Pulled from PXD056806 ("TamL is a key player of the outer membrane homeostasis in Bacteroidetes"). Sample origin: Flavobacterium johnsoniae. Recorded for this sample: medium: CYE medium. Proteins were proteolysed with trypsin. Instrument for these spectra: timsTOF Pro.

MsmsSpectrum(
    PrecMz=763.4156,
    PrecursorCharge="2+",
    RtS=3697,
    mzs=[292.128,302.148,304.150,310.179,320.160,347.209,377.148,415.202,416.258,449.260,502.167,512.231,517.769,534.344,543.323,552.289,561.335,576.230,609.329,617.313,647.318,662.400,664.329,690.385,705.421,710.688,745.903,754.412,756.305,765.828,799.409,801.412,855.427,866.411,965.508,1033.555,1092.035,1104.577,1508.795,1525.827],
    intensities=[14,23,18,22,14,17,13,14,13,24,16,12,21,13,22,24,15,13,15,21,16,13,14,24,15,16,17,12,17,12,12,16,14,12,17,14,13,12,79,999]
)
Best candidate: KAFTLEGVEQIYK 0.55
Assigned peaks: y2 (310.179), b3 (347.209), b5-H2O (543.323), b10++ (552.289), b5 (561.335), b6 (690.385), precursor-H2O++ (754.412), y8 (965.508), precursor (1525.827)